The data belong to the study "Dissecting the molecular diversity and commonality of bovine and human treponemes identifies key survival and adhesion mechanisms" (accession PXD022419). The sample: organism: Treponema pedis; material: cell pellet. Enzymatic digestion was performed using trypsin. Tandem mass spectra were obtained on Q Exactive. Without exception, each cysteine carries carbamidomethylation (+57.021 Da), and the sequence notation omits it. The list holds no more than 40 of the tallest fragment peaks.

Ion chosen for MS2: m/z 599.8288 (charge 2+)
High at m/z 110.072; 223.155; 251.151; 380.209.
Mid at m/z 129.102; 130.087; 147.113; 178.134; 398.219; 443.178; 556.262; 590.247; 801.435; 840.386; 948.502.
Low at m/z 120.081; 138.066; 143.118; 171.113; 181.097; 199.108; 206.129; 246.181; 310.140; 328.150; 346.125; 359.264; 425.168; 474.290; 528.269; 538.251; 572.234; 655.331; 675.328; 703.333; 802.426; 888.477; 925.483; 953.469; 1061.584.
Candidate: HLFPTEDLVK
Assignment confidence: 0.99
Mods: none; Molecular formula: C56H87N13O16; Theoretical neutral mass: 1197.6394 Da; Error: +3.1 ppm; Intensity explained: 86%; Protein: Ornithine carbamoyltransferase (argF, S6A930)
Identified fragments:
m/z 147.113: y1
m/z 246.181: y2
m/z 359.264: y3
m/z 474.290: y4
m/z 801.435: y7
m/z 948.502: y8
m/z 1061.584: y9
m/z 251.151: b2
m/z 398.219: b3
m/z 840.386: b7
m/z 953.469: b8
m/z 129.102: y1-H2O
m/z 130.087: y1-NH3
m/z 380.209: b3-H2O
m/z 223.155: a2
m/z 171.113: internal PT-CO
m/z 181.097: internal PT-H2O
m/z 199.108: internal PT
m/z 310.140: internal PTE-H2O
m/z 328.150: internal PTE
m/z 346.125: internal TED
m/z 443.178: internal PTED
m/z 556.262: internal PTEDL
m/z 655.331: internal PTEDLV
m/z 110.072: H immonium
m/z 120.081: F immonium